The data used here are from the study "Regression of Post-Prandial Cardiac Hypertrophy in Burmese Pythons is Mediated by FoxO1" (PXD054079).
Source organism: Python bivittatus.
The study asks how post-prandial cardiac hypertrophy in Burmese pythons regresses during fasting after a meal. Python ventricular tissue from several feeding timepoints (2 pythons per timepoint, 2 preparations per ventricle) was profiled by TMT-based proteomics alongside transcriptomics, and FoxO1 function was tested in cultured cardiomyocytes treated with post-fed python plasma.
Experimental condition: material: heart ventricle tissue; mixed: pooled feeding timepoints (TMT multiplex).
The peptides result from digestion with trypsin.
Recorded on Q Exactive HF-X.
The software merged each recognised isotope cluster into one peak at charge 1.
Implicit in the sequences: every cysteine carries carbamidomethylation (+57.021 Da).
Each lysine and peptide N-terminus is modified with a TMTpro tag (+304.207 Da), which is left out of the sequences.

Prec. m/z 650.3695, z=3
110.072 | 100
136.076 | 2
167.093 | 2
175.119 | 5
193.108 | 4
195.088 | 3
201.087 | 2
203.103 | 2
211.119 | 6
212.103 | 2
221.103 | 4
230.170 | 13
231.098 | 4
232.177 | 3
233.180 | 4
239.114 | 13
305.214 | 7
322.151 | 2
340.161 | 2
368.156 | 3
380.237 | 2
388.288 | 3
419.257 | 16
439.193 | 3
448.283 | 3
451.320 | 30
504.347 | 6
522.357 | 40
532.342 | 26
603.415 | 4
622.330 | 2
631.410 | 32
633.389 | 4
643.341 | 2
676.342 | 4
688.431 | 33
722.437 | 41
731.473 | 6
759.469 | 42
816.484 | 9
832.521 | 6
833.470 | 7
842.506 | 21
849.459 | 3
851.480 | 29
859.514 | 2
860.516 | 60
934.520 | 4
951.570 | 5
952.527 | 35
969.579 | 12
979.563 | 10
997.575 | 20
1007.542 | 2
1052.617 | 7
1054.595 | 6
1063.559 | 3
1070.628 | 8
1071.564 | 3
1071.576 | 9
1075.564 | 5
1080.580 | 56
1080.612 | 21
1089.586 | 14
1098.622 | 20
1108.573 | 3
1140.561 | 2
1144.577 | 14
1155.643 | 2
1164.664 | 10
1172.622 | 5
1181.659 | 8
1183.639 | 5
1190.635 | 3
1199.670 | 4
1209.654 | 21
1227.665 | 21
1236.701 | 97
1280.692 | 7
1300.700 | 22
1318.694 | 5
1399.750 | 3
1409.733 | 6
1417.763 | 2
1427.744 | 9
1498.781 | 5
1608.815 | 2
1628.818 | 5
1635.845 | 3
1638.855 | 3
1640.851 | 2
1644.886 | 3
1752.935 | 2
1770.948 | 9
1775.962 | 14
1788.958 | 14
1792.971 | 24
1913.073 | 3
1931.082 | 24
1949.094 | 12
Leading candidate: NLVGATHTEAEAK
Confidence: 0.99
PTMs: only the fixed ones; Monoisotopic mass: 1948.0875 Da; Error: -0.4 ppm; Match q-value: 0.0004; Neutral mass: 1948.087 Da; Stretches of unproven order: A10-E11
Assigned peaks: 110.07 is H immonium | 201.09 is int EA | 203.10 is int TE-28 | 211.12 is int TH-28 | 221.10 is int TH-18 | 231.10 is int TE | 239.11 is int TH | 305.21 is intact tag | 322.15 is int THT-18 | 340.16 is int THT | 368.16 is int HTE | 419.26 is b(1) | 439.19 is int HTEA | 451.32 is y(1) | 504.35 is a(2) | 522.36 is y(2) | 532.34 is b(2) | 603.42 is a(3) | 622.33 is y(9)-18^2 | 631.41 is b(3) | 633.39 is y(3)-18 | 688.43 is b(4) | 722.44 is y(4) | 731.47 is a(5) | 759.47 is b(5) | 832.52 is a(6) | 833.47 is y(5)-18 | 842.51 is b(6)-18 | 851.48 is y(5) | 860.52 is b(6) | 934.52 is y(6)-18 | 952.53 is y(6) | 969.58 is a(7) | 979.56 is b(7)-18 | 997.58 is b(7) | 1070.63 is a(8) | 1071.58 is y(7)-18 | 1080.61 is b(8)-18 | 1089.59 is y(7) | 1098.62 is b(8) | 1172.62 is y(8)-18 | 1190.64 is y(8) | 1199.67 is a(9) | 1209.65 is b(9)-18 | 1227.67 is b(9) | 1280.69 is b(10)-18 | 1318.69 is y(10) | 1399.75 is y(11)-18 | 1409.73 is b(11)-18 | 1417.76 is y(11) | 1427.74 is b(11) | 1498.78 is b(12) | 1949.09 is precursor